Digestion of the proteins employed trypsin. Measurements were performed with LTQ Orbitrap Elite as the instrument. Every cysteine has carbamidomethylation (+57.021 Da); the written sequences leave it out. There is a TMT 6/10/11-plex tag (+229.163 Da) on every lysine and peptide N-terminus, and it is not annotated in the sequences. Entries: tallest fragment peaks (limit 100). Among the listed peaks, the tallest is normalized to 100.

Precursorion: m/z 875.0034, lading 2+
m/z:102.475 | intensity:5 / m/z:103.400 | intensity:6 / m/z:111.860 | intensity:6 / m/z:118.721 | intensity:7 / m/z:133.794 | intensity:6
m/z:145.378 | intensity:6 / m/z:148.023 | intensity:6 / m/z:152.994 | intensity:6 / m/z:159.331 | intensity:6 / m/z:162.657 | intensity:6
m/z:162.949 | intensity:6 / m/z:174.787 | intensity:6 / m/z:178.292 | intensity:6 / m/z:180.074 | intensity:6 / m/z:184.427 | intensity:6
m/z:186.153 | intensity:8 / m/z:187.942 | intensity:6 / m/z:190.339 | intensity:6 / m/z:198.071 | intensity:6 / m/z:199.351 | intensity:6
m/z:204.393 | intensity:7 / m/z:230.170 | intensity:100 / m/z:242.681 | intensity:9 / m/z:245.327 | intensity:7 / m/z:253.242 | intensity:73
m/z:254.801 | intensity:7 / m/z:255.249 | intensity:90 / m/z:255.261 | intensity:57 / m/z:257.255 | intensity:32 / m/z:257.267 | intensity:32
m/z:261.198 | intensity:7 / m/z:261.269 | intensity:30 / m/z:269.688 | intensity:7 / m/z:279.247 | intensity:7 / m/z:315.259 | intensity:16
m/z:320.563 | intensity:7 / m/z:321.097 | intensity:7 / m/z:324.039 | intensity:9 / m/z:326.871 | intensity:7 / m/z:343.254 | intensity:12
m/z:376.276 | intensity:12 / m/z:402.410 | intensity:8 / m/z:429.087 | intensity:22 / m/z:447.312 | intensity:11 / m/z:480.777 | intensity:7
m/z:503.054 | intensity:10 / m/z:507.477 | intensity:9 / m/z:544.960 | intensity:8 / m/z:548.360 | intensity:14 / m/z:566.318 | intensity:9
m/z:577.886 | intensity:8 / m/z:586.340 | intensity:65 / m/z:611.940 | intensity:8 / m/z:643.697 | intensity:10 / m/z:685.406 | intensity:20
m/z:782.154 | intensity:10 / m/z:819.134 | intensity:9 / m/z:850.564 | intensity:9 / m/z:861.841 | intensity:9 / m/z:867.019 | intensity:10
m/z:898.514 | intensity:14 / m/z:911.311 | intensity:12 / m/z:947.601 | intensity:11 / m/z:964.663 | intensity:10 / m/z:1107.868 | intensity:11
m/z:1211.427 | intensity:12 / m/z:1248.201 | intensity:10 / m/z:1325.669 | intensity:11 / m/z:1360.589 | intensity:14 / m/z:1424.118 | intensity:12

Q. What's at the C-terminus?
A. Lysine, K.

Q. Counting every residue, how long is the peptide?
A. 12 residues in total.

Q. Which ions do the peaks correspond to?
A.
- 376.28: y1
- 447.31: y2
- 548.36: y3
- 343.25: b1
- 586.34: b3
- 685.41: b4
- 898.51: b6
- 315.26: a1
- 230.17: whole tag

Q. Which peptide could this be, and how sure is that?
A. {"IQDVVNMATTAK": "99%"}

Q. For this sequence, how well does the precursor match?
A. The calculated m/z equals 875.0027; accordingly, the error equals +0.8 ppm.

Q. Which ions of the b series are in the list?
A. b1, b3, b4 and b6.